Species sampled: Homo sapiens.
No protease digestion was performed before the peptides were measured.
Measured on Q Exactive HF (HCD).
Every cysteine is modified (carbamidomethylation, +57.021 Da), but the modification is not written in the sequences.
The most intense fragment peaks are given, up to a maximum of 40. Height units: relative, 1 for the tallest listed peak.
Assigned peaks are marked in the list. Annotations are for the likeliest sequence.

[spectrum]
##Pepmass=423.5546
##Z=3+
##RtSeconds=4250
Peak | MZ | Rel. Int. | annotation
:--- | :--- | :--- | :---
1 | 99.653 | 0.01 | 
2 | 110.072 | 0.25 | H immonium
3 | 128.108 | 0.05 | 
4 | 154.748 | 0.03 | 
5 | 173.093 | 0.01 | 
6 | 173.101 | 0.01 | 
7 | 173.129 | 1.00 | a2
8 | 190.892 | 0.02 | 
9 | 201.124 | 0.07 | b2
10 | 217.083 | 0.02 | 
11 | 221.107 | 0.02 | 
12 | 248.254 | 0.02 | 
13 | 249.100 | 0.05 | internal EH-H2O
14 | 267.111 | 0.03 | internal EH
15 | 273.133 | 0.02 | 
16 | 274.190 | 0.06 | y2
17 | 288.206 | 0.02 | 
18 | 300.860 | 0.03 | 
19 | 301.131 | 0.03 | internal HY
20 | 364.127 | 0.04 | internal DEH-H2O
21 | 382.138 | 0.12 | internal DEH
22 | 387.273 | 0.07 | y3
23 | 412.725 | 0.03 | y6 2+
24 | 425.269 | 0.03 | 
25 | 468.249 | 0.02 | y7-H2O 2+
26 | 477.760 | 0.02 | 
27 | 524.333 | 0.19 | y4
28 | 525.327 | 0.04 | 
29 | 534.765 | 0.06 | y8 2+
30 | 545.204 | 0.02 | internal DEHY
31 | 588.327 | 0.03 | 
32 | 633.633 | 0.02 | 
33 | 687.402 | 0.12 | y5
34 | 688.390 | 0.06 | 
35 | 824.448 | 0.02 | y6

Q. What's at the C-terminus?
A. V, valine.

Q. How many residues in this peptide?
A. Its length is 10 residues.

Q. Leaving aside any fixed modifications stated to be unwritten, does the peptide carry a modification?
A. No, there is none to report.

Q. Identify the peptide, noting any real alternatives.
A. SLDEHYHIRV - 0.99

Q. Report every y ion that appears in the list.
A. y2, y3, y4, y5, y6 and y8.

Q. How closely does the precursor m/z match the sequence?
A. Calculated m/z 423.5509 implies an error of +8.7 ppm.

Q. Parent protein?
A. Apolipoprotein B-100 (APOB, P04114), residues 2211 to 2220.